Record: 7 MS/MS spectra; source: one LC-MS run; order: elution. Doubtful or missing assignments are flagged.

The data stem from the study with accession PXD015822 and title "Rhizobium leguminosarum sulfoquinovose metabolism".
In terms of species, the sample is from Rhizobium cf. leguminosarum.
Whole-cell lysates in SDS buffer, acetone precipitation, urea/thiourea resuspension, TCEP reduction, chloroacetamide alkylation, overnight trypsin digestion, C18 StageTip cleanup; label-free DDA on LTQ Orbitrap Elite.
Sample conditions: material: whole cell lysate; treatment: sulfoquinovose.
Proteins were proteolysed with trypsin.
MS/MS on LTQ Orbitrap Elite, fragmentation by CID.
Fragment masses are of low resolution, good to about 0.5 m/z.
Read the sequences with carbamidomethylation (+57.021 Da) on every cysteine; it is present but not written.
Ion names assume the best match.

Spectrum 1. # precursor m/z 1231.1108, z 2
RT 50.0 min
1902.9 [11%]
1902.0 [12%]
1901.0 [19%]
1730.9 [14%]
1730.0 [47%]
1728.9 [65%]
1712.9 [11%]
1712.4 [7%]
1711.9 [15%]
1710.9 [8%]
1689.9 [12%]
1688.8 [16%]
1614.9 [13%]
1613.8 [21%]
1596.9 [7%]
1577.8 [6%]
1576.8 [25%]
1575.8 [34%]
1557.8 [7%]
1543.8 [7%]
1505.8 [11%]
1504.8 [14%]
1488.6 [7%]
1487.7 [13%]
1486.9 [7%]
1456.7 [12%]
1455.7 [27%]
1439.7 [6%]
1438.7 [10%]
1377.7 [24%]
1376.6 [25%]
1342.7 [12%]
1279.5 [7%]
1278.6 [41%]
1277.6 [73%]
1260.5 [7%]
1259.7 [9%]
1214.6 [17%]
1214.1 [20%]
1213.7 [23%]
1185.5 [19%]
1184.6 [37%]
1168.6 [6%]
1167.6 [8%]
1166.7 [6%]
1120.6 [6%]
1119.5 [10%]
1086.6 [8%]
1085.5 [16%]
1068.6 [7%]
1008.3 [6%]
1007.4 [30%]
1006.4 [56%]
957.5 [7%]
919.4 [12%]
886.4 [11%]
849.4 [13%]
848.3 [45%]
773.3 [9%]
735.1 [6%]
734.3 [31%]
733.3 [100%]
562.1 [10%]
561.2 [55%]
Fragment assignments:
561.2 → y5
733.3 → y7
848.3 → y8
919.4 → y9
1006.4 → y10
1119.5 → y11
1277.6 → y13
1376.6 → y14
1504.8 → y15
1575.8 → y16
1688.8 → y17
773.3 → b7
886.4 → b8
957.5 → b9
1085.5 → b10
1184.6 → b11
1342.7 → b13
1455.7 → b14
1613.8 → b16
1728.9 → b17
1901.0 → b19
1487.7 → y15-NH3
1557.8 → y16-H2O
1068.6 → b10-NH3
1166.7 → b11-H2O
1167.6 → b11-NH3
1438.7 → b14-NH3
1596.9 → b16-NH3
1710.9 → b17-H2O
1711.9 → b17-NH3
562.1 → y5 isotope
734.3 → y7 isotope
849.4 → y8 isotope
1007.4 → y10 isotope
1086.6 → b10 isotope
1120.6 → y11 isotope
1168.6 → b11-NH3 isotope
1185.5 → b11 isotope
1278.6 → y13 isotope
1377.7 → y14 isotope
1439.7 → b14-NH3 isotope
1456.7 → b14 isotope
1488.6 → y15-NH3 isotope
1505.8 → y15 isotope
1576.8 → y16 isotope
1614.9 → b16 isotope
1689.9 → y17 isotope
1730.0 → b17 isotope
1902.0 → b19 isotope
Best hit: KISNNSEIAQVGTISAN(+0.98)GDSEIGR [very strong]
Mods: deamidation on N17
Elemental formula: C100H169N31O41
Calculated monoisotopic mass: 2460.2092 Da
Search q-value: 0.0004
From protein: Chaperonin GroEL (groL, A0A7Y2W4X6)
Neutral mass: 2460.207 Da

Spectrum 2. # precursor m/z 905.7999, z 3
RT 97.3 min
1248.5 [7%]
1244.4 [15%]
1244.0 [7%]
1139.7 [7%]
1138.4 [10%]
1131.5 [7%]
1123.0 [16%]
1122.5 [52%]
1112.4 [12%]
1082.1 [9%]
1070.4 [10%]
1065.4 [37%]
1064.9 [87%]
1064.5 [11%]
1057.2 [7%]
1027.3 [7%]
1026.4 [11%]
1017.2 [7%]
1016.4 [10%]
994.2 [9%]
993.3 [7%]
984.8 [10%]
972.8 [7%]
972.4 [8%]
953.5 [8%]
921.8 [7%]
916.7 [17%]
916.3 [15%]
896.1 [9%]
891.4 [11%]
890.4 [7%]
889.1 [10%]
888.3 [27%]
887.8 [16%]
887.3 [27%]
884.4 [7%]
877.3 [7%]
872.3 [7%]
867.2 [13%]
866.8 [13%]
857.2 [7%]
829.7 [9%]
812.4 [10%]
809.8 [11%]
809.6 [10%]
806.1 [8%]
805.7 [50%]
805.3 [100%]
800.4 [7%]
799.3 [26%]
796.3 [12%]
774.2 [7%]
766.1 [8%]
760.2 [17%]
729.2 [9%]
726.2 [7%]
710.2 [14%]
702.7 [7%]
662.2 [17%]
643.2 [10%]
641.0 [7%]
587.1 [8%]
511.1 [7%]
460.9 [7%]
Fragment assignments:
809.8 → y18++
866.8 → y19++
916.7 → y20++
1016.4 → y22++
1064.9 → y23++
1122.5 → y24++
1244.4 → y26++
587.1 → b5
884.4 → b8
805.3 → b16++
Best hit: DLGWDPSIVNVN(+0.98)GGAIAIGHPIGASGAR [very weak]
Neutral mass: 2714.378 Da

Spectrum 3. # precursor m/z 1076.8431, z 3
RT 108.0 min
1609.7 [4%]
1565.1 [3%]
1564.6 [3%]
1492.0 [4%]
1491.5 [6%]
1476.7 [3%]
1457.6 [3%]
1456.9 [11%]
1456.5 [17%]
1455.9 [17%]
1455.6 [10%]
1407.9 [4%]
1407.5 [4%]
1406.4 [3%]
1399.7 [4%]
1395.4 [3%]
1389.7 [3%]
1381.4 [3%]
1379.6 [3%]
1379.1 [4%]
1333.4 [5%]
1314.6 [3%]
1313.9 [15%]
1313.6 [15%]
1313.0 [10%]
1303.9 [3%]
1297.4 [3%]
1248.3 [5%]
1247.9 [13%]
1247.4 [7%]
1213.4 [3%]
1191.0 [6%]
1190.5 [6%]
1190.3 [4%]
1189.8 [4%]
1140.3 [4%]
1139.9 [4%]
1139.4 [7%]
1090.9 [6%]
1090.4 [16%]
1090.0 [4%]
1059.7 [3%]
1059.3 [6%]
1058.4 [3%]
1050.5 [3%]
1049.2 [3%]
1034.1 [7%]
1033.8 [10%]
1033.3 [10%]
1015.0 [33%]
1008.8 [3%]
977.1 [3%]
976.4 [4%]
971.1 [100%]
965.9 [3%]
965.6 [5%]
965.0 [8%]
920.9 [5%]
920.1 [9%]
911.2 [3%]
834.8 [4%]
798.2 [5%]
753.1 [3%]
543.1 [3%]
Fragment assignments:
920.1 → y18++
1033.3 → y20++
1090.4 → y21++
1139.9 → y22++
1190.3 → y23++
1247.9 → y24++
1313.6 → y25++
1455.9 → y28++
971.1 → y28+++
1389.7 → b13
1059.7 → b20++
Best hit: VSMPGMMDTVLNLGLNDETVQALGHDAGDAR isolated at M+1 [strong]
Mods: none
Elemental formula: C133H219N39O48S3
Calculated monoisotopic mass: 3226.5057 Da
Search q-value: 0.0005
Neutral mass: 3227.507 Da (M+1 peak)

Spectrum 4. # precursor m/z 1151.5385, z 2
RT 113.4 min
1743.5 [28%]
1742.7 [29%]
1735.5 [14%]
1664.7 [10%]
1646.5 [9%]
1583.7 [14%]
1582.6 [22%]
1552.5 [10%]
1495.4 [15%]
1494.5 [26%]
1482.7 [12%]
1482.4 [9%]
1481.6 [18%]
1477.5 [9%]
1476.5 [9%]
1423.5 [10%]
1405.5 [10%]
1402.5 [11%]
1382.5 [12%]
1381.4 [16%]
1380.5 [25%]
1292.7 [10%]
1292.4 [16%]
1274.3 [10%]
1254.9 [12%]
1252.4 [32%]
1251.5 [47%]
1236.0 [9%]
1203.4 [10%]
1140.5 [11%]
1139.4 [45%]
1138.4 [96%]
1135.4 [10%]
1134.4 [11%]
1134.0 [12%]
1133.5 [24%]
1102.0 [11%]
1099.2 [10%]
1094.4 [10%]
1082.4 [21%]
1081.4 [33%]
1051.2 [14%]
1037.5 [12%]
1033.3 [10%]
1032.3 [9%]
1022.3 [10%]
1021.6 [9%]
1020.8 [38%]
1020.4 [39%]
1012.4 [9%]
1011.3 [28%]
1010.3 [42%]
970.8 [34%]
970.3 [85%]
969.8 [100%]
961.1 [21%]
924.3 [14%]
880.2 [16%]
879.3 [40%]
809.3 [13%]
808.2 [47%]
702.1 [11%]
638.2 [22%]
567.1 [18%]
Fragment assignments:
567.1 → y5
638.2 → y6
808.2 → y8
879.3 → y9
1010.3 → y10
1081.4 → y11
1138.4 → y12
1251.5 → y13
1380.5 → y14
1481.6 → y15
1582.6 → y16
1742.7 → y17
969.8 → y19++
1020.4 → y20++
1051.2 → b9
1292.4 → b12
1423.5 → b13
1494.5 → b14
1664.7 → b16
1735.5 → b17
702.1 → b6-H2O
1033.3 → b9-H2O
1203.4 → b11-H2O
1405.5 → b13-H2O
1476.5 → b14-H2O
809.3 → y8 isotope
880.2 → y9 isotope
1011.3 → y10 isotope
1082.4 → y11 isotope
1139.4 → y12 isotope
1252.4 → y13 isotope
1381.4 → y14 isotope
1482.4 → y15 isotope
1495.4 → b14 isotope
1583.7 → y16 isotope
1743.5 → y17 isotope
Best hit: N(+0.98)FTPVCTTELGAMAGLAGEFSK [strong]
Mods: deamidation on N1
Elemental formula: C100H156N24O34S2
Calculated monoisotopic mass: 2301.0657 Da
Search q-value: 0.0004
Neutral mass: 2301.062 Da

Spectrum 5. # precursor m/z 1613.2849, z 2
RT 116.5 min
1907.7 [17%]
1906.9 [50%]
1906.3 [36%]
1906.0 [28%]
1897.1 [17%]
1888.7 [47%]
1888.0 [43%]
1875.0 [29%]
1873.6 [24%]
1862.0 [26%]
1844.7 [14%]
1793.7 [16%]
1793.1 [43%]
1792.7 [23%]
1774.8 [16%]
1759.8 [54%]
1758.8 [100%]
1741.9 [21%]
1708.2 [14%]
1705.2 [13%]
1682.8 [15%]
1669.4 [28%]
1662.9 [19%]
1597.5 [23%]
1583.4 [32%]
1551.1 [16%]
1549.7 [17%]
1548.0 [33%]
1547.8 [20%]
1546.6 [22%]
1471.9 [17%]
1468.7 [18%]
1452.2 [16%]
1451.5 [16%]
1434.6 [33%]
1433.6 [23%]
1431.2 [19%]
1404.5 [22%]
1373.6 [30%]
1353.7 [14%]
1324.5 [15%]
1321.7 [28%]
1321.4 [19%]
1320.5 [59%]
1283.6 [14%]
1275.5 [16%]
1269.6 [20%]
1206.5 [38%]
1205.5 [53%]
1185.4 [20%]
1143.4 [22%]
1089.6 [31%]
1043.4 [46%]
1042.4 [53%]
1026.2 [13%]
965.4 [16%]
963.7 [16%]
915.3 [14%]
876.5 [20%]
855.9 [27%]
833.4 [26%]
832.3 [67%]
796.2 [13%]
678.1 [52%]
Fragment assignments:
678.1 → y6
832.3 → y8
1042.4 → y10
1205.5 → y11
1320.5 → y12
1433.6 → y13
1546.6 → y14
1758.8 → y16
1373.6 → y25++
1471.9 → y27++
876.5 → b9
1792.7 → b17
1906.0 → b18
1774.8 → b17-H2O
1888.0 → b18-H2O
833.4 → y8 isotope
1206.5 → y11 isotope
1321.4 → y12 isotope
1759.8 → y16 isotope
Best hit: LGIPVVAIIDSNCDPDLIDYPIPGN(+0.98)DDASR [moderate]
Neutral mass: 3224.555 Da

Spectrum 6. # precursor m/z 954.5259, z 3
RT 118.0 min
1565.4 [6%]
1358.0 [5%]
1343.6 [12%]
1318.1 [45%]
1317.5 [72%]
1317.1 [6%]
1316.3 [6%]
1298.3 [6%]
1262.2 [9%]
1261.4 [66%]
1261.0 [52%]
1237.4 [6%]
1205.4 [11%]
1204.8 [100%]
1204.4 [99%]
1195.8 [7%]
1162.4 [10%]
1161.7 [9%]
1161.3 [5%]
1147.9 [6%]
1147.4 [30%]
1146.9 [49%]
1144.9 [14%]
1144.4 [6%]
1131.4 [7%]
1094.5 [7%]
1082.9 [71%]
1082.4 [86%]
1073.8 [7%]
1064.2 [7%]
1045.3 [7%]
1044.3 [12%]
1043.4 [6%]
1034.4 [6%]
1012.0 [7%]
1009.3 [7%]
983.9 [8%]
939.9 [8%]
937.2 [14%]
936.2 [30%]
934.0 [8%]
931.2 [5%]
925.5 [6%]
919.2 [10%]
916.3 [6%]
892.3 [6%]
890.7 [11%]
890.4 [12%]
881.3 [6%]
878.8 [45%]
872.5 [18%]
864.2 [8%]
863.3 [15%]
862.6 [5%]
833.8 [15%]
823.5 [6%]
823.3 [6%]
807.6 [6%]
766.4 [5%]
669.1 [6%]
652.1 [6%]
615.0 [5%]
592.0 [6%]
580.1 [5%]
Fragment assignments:
833.8 → y14++
890.4 → y15++
939.9 → y16++
983.9 → y17++
1034.4 → y18++
1082.4 → y19++
1146.9 → y20++
1204.8 → y21++
1261.4 → y22++
1317.5 → y23++
878.8 → y23+++
1358.0 → b24++
Best hit: LIILDEPTSVLTPQEADKLFETLFK isolated at M+1 [very strong]
Mods: none
Elemental formula: C133H214N28O41
Calculated monoisotopic mass: 2859.5521 Da
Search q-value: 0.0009
Neutral mass: 2860.556 Da (M+1 peak)

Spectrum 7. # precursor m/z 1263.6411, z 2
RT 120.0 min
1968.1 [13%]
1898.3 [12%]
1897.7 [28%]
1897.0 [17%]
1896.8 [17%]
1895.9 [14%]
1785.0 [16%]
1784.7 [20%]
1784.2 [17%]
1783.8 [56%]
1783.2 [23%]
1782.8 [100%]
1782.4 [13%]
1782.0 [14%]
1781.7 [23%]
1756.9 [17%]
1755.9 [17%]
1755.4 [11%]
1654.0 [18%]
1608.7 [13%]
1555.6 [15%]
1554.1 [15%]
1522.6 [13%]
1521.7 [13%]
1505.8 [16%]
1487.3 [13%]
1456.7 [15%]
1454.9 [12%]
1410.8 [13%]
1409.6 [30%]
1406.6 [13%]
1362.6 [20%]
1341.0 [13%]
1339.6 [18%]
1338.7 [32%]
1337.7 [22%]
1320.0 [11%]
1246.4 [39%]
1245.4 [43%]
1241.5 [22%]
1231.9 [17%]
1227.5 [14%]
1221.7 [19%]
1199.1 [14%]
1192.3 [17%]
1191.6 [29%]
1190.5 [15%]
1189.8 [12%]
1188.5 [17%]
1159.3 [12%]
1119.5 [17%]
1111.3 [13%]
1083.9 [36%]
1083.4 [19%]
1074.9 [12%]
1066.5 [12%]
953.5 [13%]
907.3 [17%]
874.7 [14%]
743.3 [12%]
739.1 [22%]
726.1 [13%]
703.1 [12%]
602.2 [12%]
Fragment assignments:
602.2 → y6
1119.5 → y11
1190.5 → y12
1337.7 → y13
1521.7 → y15
1781.7 → y17
1896.8 → y18
1968.1 → y19
1083.9 → y21++
1188.5 → b11
1406.6 → b13
1608.7 → b15
726.1 → b7-H2O
1522.6 → y15 isotope
Best hit: FPDPTAN(+0.98)PYLAFAAMLMAGLDGIK isolated at M+1 [very weak]; FPDPTANPYLAFAAMLMAGLDGIK isolated at M+2 [very weak]
The 1 Da shift has two readings: isotope or deamidation.
Neutral mass: 2525.268 Da (M+1 peak)